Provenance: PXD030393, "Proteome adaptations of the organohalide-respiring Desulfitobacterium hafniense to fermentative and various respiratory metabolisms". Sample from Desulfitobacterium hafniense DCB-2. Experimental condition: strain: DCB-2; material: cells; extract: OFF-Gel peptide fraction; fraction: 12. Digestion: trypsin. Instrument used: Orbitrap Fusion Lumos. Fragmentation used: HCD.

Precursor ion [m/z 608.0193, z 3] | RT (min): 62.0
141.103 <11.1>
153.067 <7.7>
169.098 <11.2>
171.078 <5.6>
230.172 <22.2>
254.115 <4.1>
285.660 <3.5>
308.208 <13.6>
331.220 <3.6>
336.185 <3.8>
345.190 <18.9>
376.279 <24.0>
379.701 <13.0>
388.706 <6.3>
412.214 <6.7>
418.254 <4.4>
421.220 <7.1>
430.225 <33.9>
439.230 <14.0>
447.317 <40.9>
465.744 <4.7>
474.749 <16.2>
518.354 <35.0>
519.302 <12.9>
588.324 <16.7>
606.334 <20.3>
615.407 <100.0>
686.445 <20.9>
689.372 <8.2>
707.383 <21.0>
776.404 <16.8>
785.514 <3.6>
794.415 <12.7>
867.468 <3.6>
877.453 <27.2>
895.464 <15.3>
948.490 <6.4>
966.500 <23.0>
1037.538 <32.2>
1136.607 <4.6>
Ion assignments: 376.279 [y1 +K[TMT6plex]], 447.317 [y2 +A], 518.354 [y3 +A], 615.407 [y4 +P], 308.208 [y4++], 686.445 [y5 +A], 785.514 [y6 +V], 331.220 [b1 +[TMT6plex]-T], 418.254 [b2 +S], 519.302 [b3 +T], 606.334 [b4 +S], 707.383 [b5 +T], 794.415 [b6 +S], 895.464 [b7 +T], 966.500 [b8 +A], 1037.538 [b9 +A], 1136.607 [b10 +V], 588.324 [b4-H2O], 689.372 [b5-H2O], 776.404 [b6-H2O], 877.453 [b7-H2O], 948.490 [b8-H2O], 867.468 [a7], 141.103 [internal-AP-CO], 169.098 [internal-AP], 230.172 [intact tag]
Match: [TMT6plex]-TSTSTSTAAVAPAAK[TMT6plex] (0.99)
Mods: a TMT 6/10/11-plex tag on the N-terminus and a TMT 6/10/11-plex tag on K15
Monoisotopic mass: 1821.0249 Da
Error: +6.1 ppm
Bond coverage: 14 of 14
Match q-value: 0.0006
Protein match: Peptidoglycan-binding LysM (Dhaf_2242, B8FSR2)
Protein positions: 125-139
Observed mass: 1821.036 Da